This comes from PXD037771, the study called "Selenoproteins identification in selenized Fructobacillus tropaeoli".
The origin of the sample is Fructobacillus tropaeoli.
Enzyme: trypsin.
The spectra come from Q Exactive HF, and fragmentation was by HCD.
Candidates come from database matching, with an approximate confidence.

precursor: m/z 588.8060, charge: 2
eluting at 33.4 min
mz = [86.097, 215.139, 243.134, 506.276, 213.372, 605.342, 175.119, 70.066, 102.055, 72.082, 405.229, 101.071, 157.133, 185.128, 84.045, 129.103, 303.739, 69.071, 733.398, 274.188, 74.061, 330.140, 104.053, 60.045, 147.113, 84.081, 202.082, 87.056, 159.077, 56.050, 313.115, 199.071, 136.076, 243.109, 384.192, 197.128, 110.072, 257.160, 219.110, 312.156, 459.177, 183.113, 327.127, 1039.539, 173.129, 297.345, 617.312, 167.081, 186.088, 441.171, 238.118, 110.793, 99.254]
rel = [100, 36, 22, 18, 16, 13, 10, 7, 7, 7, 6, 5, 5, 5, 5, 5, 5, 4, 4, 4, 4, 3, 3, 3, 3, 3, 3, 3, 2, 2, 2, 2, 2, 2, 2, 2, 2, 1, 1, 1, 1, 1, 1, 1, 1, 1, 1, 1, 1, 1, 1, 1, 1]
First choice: IESNQVTMVR, probability 99%
Formula: C48H85N15O17S | Protein: Pyridoxamine 5'-phosphate oxidase-like domain-containing protein (FTRO_0050490, A0A3F3H1X9) | Location: 75-84 | Organism: Fructobacillus tropaeoli
Identified fragments: immonium L/I = 86.097, a2 = 215.139, b2 = 243.134, y4 = 506.276, y5 = 605.342, y1 = 175.119, immonium E = 102.055, immonium V = 72.082, y3 = 405.229, immonium Q = 101.071, immonium E-H2O = 84.045, y6 = 733.398, y2 = 274.188, immonium T = 74.061, int(SNQ) = 330.140, immonium M = 104.053, immonium S = 60.045, int(SN) = 202.082, immonium N = 87.056, int(NQ) = 243.109, y2-NH3 = 257.160, b3-H2O = 312.156